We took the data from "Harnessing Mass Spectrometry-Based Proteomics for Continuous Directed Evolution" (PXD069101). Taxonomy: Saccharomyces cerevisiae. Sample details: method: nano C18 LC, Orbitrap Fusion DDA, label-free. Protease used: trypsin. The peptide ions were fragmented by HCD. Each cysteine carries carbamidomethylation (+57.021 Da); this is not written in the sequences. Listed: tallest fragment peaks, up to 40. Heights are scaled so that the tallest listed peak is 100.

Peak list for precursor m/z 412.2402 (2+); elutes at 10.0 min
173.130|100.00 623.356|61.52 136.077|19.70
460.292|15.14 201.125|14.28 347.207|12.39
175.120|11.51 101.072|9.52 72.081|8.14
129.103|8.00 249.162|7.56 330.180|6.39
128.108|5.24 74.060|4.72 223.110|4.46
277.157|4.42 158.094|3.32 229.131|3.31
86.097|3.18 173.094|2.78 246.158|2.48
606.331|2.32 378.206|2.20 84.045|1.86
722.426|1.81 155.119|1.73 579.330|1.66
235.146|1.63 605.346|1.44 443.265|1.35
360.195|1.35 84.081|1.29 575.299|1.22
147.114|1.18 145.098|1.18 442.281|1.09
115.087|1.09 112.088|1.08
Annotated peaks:
y_1 +R: 175.120
y_2 +A: 246.158
y_3 +T: 347.207
y_4 +L: 460.292
y_5 +Y: 623.356
y_6 +V: 722.426
b_2 +TV: 201.125
y_1-NH3: 158.094
y_2-NH3: 229.131
y_3-NH3: 330.180
y_4-H2O: 442.281
y_4-NH3: 443.265
y_5-H2O: 605.346
y_5-NH3: 606.331
a_1: 74.060
a_2: 173.130
internal TA-CO: 145.098
internal TA: 173.094
internal YL-CO: 249.162
internal YL: 277.157
internal YLT-H2O: 360.195
internal YLT: 378.206
Imm-V: 72.081
Imm-L/I: 86.097
Imm-R-NH3: 112.088
Imm-Y: 136.077
Top hit: TVYLTAR
Confidence: 0.99
Theoretical neutral mass: 822.4600 Da | Backbone bonds with an ion: 6 of 6 | Protein: C-8 sterol isomerase ERG2 (ERG2, P32352)